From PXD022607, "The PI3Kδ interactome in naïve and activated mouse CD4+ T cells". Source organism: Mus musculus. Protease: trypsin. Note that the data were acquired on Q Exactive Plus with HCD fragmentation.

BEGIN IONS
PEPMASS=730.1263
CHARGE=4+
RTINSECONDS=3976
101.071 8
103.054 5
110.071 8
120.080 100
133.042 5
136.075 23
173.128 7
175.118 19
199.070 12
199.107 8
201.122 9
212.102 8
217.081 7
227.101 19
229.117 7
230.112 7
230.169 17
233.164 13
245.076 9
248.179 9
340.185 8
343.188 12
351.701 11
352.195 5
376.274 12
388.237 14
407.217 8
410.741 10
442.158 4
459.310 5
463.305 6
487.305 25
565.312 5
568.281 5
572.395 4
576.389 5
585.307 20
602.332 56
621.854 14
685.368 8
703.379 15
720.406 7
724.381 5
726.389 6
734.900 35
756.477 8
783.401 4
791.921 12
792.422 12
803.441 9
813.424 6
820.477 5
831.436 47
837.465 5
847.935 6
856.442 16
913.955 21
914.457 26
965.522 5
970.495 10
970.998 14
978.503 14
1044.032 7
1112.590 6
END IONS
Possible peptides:
1) [+229.1629]-GTVDTQFIDENPELFQLRPAQNR (99%)
Modified residues: a TMT 6/10/11-plex tag on the N-terminus | Calculated mass: 2916.4933 Da | Precursor mass error: -5.9 ppm | Explained intensity: 81% | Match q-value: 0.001 | Neutral mass: 2916.476 Da | Cleavage: one end was not made by the enzyme | Order not fixed by the main ion series: G1-T2, P12-E13, F15-R18, P19-N22
Peak annotations: 101.071 [immonium Q], 120.080 [immonium F], 173.128 [internal-TV-CO], 175.118 [y1], 199.070 [internal-DT-H2O], 199.107 [internal-PE-CO], 201.122 [internal-TV], 212.102 [internal-NP], 217.081 [internal-DT], 227.101 [internal-PE], 229.117 [internal-ID], 230.112 [internal-TQ], 230.169 [whole tag], 245.076 [internal-DE], 340.185 [internal-PEL], 388.237 [b2], 459.310 [a3], 487.305 [b3], 565.312 [y9++], 568.281 [y5-NH3], 585.307 [y5], 602.332 [b4], 621.854 [y10++], 685.368 [b5-H2O], 703.379 [b5], 724.381 [y6-NH3], 726.389 [y12-NH3++], 734.900 [y12++], 783.401 [y13-NH3++], 791.921 [y13++], 792.422 [y13++ isotope], 803.441 [a6], 813.424 [b6-H2O], 831.436 [b6], 837.465 [y7-NH3], 847.935 [y14-NH3++], 856.442 [y14++], 913.955 [y15++], 914.457 [y15++ isotope], 965.522 [y8-NH3], 970.495 [y16++], 970.998 [y16++ isotope], 978.503 [b7], 1044.032 [y17++], 1112.590 [y9-NH3]